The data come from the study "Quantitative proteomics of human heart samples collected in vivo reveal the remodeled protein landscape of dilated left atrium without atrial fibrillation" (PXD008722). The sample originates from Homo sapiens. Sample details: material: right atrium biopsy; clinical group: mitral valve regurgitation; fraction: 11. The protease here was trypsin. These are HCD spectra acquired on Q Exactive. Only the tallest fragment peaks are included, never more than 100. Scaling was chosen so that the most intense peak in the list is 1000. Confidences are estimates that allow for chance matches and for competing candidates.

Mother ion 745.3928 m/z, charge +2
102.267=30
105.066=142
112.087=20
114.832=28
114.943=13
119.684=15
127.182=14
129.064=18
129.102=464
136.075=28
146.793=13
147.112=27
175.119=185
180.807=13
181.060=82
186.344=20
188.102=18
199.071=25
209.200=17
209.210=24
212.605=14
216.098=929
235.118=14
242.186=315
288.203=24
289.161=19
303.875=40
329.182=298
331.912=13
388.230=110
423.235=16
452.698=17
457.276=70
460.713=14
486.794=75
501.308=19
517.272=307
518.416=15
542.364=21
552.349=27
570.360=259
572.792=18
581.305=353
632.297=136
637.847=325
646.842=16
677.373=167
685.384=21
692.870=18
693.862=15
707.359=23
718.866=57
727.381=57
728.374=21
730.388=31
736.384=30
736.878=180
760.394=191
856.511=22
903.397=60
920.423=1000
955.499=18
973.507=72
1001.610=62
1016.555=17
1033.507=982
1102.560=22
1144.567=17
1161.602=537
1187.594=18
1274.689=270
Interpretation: SQLKIC(+57.02)KDEVNR (confidence 0.99)
Precursor error: -0.5 ppm | Intensity explained: 80% | Backbone bonds with an ion: 10 of 11 | Protein match: Dystrophin (DMD, P11532)
Peak identities: {"175.119": "y1 +R", "289.161": "y2 +N", "388.230": "y3 +V", "517.272": "y4 +E", "632.297": "y5 +D", "760.394": "y6 +K", "920.423": "y7 +C(+57.02)", "460.713": "y7^2", "1033.507": "y8 +I", "1161.602": "y9 +K", "581.305": "y9^2", "1274.689": "y10 +L", "637.847": "y10^2", "216.098": "b2 +SQ", "329.182": "b3 +L", "457.276": "b4 +K", "570.360": "b5 +I", "730.388": "b6 +C(+57.02)", "973.507": "b8 +KD", "1102.560": "b9 +E", "903.397": "y7-NH3", "1144.567": "y9-NH3", "572.792": "y9-NH3^2", "692.870": "y11-H2O^2", "199.071": "b2-NH3", "552.349": "b5-H2O", "955.499": "b8-H2O", "188.102": "a2", "542.364": "a5", "736.384": "prec-H2O^2", "736.878": "prec-NH3^2", "242.186": "internal LK", "112.087": "imm. R-NH3"}